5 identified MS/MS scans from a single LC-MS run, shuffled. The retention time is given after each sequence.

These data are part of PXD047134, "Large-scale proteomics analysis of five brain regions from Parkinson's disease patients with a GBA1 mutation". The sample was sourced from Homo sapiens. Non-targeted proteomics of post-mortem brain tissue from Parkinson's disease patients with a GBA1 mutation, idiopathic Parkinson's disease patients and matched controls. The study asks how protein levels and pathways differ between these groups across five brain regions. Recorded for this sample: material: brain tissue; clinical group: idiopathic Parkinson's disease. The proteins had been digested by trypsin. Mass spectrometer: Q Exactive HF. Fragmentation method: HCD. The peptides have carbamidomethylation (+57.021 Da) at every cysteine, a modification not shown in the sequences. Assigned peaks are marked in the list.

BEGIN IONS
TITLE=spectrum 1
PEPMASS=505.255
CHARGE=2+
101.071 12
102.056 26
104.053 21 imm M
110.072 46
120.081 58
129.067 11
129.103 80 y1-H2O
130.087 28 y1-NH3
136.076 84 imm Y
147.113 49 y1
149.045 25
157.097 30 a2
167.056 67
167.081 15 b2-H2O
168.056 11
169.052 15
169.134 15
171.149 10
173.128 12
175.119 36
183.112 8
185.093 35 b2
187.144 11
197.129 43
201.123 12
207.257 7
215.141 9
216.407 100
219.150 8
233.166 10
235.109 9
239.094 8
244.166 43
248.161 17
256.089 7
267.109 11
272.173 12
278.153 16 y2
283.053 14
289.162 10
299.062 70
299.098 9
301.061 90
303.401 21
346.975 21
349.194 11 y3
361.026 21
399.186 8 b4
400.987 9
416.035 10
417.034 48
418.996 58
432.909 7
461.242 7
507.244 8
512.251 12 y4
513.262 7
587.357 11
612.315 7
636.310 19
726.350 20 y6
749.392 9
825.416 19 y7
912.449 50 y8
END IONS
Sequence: PSVDVYAMK
Confidence: confident
Next best: none in contention
Recorded at 76.6 min

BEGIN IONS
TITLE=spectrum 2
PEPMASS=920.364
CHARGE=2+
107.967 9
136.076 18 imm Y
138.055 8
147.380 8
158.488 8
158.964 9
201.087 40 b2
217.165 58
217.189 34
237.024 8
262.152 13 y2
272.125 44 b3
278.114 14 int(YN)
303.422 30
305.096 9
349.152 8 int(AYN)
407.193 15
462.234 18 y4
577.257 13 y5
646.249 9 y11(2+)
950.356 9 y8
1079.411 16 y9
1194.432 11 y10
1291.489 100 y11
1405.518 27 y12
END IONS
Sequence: AEAYNPDEEEDDAESR
Confidence: confident
Next best: none in contention
Recorded at 48.2 min

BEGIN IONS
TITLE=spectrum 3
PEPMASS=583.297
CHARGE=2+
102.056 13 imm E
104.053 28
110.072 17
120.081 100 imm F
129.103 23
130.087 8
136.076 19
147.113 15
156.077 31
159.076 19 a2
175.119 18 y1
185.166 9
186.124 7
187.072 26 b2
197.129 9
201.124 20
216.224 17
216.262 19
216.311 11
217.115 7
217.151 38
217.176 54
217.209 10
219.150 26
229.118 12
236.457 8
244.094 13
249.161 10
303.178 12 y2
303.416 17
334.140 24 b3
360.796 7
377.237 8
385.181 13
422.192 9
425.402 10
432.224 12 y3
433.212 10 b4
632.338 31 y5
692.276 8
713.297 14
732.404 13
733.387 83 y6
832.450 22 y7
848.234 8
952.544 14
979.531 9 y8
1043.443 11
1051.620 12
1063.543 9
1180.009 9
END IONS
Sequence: GEFVTTVQ[Deamidated]QR
Confidence: probable
Next best: GEFVTTVQQ[Deamidated]R [unlikely]
The peaks do not settle the modification site.
Recorded at 66.5 min

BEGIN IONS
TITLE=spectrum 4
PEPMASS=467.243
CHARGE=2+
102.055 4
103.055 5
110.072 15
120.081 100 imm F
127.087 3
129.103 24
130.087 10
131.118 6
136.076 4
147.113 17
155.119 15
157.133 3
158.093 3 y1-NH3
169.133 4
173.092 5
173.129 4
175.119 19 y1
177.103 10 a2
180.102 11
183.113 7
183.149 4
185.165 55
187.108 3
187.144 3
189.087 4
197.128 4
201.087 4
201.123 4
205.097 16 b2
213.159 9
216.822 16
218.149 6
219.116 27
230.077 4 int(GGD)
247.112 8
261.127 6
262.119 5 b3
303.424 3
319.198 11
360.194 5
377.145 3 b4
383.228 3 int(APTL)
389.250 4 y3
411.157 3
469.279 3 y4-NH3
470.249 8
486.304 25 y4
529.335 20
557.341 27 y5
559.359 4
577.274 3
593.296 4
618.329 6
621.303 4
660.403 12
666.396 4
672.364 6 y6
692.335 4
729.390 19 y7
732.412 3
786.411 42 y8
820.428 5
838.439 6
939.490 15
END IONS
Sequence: FGGDAPTLR
Confidence: confident
Next best: none in contention
Recorded at 61.3 min

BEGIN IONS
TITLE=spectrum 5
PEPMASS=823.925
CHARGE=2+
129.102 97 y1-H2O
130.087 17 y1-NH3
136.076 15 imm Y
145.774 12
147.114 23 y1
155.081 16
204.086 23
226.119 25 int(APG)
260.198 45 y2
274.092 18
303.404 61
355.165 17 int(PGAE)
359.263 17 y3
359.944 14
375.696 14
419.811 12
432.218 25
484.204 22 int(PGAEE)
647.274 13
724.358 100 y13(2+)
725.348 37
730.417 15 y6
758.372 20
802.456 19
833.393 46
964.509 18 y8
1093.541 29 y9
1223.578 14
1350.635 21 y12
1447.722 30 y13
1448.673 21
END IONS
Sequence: KAPGAEEYAQQDVLK
Confidence: confident
Next best: none in contention
Recorded at 68.3 min